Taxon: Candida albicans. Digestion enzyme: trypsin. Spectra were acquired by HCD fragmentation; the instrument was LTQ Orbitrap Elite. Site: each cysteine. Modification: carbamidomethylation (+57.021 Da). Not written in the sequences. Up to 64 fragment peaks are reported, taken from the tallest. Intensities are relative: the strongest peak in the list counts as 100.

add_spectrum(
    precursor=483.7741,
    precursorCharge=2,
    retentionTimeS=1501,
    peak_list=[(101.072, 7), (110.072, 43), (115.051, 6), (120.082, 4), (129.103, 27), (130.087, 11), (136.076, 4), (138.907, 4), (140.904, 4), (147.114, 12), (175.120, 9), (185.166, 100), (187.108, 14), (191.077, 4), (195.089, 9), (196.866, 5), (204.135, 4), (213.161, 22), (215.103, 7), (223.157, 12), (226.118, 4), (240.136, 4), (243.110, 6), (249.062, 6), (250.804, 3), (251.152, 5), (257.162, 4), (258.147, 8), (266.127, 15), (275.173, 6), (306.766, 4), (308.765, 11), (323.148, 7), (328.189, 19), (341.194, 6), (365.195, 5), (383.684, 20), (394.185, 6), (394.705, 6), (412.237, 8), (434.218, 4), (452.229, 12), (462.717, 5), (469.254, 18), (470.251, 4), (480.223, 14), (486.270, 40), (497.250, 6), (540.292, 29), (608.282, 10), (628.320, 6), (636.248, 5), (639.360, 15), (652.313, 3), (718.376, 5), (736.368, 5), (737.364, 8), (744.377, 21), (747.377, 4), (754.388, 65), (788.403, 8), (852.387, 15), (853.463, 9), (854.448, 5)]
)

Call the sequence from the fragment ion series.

The precursor at m/z 483.7741 with charge 2+ has a neutral mass of 965.534 Da.

y ladder, read from the C-terminal end, beginning with water plus a proton (19.018):
y1 147.114: +128.096 = K
y2 275.173: +128.059 = Q
y3 412.237: +137.064 = H
y4 469.254: +57.017 = G
y5 540.292: +71.038 = A
y6 639.360: +99.068 = V
y7 754.388: +115.028 = D
y8 853.463: +99.075 = V
From the end of the y ladder to the whole peptide (MH+): 113.08 = L/I

Series: b; read from: N-terminus; start: a proton (1.007):
b2 213.161: +212.154 = a gap that could be L/I + V
b3 328.189: +115.028 = D

For the matched peptide, LVDVAGHQK, the calculated mass is 965.529 Da. Telling L from I takes more than these masses.

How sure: secure
Explained peaks: 185.166 is a2, 754.388 is y7, 110.072 is imm H, 540.292 is y5, 129.103 is y1-H2O, 213.161 is b2, 328.189 is b3, 469.254 is y4, 639.360 is y6, 266.127 is int(HQ), 187.108 is int(VD-CO), 452.229 is y4-NH3, 147.114 is y1, 130.087 is y1-NH3, 195.089 is int(GH), 853.463 is y8, 258.147 is y2-NH3, 412.237 is y3, 737.364 is y7-NH3, 101.072 is imm Q, 323.148 is int(GHQ), 215.103 is int(VD), 275.173 is y2, 394.185 is int(AGHQ), 365.195 is int(VAGH), 257.162 is y2-H2O